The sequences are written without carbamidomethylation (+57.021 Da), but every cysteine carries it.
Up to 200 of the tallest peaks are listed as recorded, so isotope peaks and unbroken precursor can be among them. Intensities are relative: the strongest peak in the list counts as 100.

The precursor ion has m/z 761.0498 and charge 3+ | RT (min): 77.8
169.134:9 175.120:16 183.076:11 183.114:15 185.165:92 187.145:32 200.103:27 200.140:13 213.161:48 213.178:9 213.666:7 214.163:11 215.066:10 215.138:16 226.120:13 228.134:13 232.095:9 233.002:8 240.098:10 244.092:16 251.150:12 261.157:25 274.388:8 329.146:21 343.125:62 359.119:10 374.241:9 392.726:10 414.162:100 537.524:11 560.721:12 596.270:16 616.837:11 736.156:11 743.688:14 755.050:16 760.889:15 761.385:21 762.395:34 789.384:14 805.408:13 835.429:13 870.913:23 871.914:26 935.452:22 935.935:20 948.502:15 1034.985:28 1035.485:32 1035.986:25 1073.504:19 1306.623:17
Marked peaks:
y2+	261.157
y3+	374.241
y9+	1073.504
y13++	789.384
y14++	870.913
y15++	935.452
y17++	1034.985
b2+	213.161
b11-NH3+	1306.623
a2+	185.165
precursor-H2O+++	755.050
internal AQE	329.146
b2+ iso1	214.163
y17++ iso1	1035.485
y17++ iso2	1035.986
Proposed peptide: LVAQEYYEVLDHCSSILNK, very likely, 90%
Mods: only the fixed ones | Formula: C101H157N25O33S | Mass error: +7.9 ppm | Share of listed intensity explained: 38% | Backbone bonds with an ion: 7 of 18 | Protein's organism: Mus musculus | Measured neutral mass: 2280.128 Da | Order not shown by the fragments: L1-V2, A3-Q4, Y7-L10, D11-I16, N18-K19

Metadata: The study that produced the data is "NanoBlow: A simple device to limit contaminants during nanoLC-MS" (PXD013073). Species: Mus musculus. The sample: material: brain tryptic digest; dose: 100 ng peptide injected. The protein sample was treated with trypsin for digestion. Setup: Q Exactive, HCD.